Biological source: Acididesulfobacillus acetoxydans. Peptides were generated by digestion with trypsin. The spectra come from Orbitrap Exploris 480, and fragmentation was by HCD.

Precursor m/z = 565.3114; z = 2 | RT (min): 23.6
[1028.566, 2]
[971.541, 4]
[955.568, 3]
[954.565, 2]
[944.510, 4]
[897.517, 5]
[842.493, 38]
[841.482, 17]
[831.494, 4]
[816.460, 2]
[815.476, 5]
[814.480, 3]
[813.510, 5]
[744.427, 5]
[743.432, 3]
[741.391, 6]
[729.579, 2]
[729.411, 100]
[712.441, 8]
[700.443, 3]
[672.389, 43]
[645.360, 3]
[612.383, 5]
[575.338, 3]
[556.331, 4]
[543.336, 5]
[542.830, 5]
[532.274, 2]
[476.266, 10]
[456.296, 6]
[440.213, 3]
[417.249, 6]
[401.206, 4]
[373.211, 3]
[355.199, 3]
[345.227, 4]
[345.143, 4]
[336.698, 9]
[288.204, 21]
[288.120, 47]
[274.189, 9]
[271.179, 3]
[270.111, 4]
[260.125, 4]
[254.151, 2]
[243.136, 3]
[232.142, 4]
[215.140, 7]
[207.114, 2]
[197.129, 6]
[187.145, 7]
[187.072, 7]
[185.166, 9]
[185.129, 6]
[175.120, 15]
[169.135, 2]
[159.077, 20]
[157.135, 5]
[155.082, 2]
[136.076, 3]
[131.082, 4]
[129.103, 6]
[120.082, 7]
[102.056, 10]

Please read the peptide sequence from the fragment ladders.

The neutral mass calculated from the precursor m/z 565.3114 and charge 2+ is 1128.608 Da.

For the y series, read from the C-terminus and start from water plus a proton (19.018):
y1 175.120: +156.102 = R
y2 232.142: +57.022 = G
y3 345.227: +113.085 = L/I
y4 476.266: +131.039 = M
y5 575.338: +99.072 = V
y6 672.389: +97.051 = P
y7 729.411: +57.022 = G
y8 842.493: +113.082 = L/I
y9 971.541: +129.048 = E
y10 1028.566: +57.025 = G
Whole peptide (MH+) minus the last y ion: 101.05 = T

b fragments, read from the N-terminus, starting with one proton (1.007):
b2 159.077: +158.070 = tentatively A + S, or G + T, order unknown
b3 288.120: +129.043 = E
b4 401.206: +113.086 = L/I

For the matched peptide, TGEIGPVMLGR, the calculated mass is 1128.596 Da. Telling L from I takes more than these masses.

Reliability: 99%
Fragment matches:
175.120	y1
232.142	y2
345.227	y3
476.266	y4
575.338	y5
672.389	y6
336.698	y6²⁺
729.411	y7
842.493	y8
971.541	y9
1028.566	y10
159.077	b2
288.120	b3
401.206	b4
270.111	b3-H2O
440.213	b5-H2O
131.082	a2
260.125	a3
373.211	a4
155.082	internal-GP
169.135	internal-PV-CO
187.072	internal-GE
197.129	internal-PV
243.136	internal-EI
254.151	internal-GPV
102.056	imm E
Probable co-eluting peptide: TLLRLDEIR (2+, m/z 564.84): b2 215.140, y2 288.204, y3 417.249, y4 532.274, y5 645.360, b6 712.441, b7 841.482, b8 954.565